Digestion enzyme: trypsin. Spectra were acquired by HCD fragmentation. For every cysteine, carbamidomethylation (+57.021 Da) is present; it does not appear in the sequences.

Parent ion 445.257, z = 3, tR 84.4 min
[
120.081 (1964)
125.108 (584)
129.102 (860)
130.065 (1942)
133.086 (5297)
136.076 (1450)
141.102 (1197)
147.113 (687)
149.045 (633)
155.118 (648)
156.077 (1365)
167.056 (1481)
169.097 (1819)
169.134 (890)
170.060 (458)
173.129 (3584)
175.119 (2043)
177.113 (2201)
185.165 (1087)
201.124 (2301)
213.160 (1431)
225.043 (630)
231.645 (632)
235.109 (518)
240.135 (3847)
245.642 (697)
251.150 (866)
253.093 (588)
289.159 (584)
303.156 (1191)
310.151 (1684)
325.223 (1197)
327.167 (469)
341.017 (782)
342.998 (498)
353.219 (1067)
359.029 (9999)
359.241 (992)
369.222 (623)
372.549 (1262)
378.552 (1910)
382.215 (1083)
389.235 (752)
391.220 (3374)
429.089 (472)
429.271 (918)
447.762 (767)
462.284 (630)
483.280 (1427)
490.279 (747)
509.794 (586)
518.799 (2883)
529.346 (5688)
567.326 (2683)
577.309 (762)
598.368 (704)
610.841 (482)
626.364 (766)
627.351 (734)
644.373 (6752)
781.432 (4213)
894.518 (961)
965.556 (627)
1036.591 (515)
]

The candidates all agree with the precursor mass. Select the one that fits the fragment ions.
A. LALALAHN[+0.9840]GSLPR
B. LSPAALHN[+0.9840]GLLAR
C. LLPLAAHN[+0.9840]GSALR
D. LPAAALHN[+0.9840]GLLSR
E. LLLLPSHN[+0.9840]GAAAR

(B)
b and y ions matched: 2 for A, 15 for B, 3 for C, 3 for D and 2 for E.

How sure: confident, 99%
Ion assignments: 644.37 is y6 | 529.35 is y5 | 781.43 is y7 | 240.14 is PAA internal | 173.13 is a2 | 391.22 is y7^2+ | 518.80 is y10^2+ | 567.33 is y11^2+ | 201.12 is b2 | 175.12 is y1 | 378.55 is y11^3+ | 483.28 is y9^2+ | 353.22 is PAAL internal | 359.24 is y3 | 894.52 is y8 | 447.76 is y8^2+ | 490.28 is PAALH internal | 627.35 is y6-NH3 | 965.56 is y9 | 1036.59 is y10 | 610.84 is y12^2+ | 327.17 is SPAA internal